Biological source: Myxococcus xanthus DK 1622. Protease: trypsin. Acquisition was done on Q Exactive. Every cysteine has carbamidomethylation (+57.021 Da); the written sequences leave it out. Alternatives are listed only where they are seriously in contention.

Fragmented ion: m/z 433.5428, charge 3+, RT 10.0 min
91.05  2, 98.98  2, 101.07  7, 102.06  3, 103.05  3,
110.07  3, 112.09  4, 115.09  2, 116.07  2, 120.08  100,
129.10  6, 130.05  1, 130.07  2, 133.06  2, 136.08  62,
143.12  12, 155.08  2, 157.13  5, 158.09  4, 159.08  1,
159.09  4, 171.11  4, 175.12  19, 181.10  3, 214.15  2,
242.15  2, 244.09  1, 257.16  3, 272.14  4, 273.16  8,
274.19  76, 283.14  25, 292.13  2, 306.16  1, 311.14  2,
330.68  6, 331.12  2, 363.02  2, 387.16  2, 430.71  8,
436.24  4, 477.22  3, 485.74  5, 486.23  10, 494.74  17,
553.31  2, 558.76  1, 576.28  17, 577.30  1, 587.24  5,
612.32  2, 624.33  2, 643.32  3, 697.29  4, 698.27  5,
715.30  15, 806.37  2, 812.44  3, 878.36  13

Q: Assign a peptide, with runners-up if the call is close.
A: FYQAEDRDVR
Confidence: 99%

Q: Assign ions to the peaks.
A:
mz,ion
175.12,y1
274.19,y2
273.16,y4^2
330.68,y5^2
430.71,y7^2
494.74,y8^2
576.28,y9^2
311.14,b2
158.09,y1-NH3
257.16,y2-NH3
643.32,y5-NH3
485.74,y8-H2O^2
486.23,y8-NH3^2
283.14,a2
272.14,int(DR)
292.13,int(YQ)
387.16,int(DRD)
101.07,imm(Q)
102.06,imm(E)
112.09,imm(R-NH3)
120.08,imm(F)
136.08,imm(Y)

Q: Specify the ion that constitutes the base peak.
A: For m/z 120.08, the assignment is imm(F): the immonium ion of phenylalanine.

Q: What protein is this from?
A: Membrane protein (MXAN_4735, Q1D376), residues 84 to 93.